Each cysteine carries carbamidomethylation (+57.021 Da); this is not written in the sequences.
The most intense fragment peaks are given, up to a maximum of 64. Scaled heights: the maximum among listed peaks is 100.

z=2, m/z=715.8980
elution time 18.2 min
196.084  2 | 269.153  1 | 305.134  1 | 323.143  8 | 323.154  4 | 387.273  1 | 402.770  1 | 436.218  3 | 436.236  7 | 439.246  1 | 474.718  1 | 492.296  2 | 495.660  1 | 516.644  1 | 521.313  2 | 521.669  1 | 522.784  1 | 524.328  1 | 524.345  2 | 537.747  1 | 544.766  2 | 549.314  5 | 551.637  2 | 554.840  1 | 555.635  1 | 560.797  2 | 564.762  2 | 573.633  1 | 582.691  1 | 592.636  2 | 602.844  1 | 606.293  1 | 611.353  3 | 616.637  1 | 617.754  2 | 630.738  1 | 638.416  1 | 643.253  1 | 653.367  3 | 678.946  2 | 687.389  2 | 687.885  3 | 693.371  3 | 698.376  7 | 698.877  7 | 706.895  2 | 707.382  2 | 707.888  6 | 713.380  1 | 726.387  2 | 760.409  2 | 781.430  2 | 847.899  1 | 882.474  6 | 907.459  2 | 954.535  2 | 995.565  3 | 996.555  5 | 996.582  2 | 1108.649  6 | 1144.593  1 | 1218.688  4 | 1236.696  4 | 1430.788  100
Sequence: GHQLLTQEHVLR (very high, 99%)
Mods: none
Precursor error: +1.7 ppm
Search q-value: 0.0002
Protein's organism: Mus musculus
Order not fixed by the main ion series: V10-R12
Marked peaks:
y3	387.27
y4	524.33
y5	653.37
y6	781.43
y7	882.47
y8	995.57
y9	1108.65
y10	1236.70
y11²⁺	687.39
b3	323.14
b4	436.24
b5	549.31
b8	907.46
y10-H2O	1218.69
b3-H2O	305.13
b7-H2O	760.41
p-H2O²⁺	706.90
p-NH3²⁺	707.38
p	1430.79
int HQLL	492.30
y11²⁺ M+1	687.89

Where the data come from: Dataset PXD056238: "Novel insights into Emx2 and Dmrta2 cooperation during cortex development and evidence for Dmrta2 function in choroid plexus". The sample analysed here came from Mus musculus. Proteins were subjected to digestion with trypsin. Analysis was carried out on timsTOF Pro.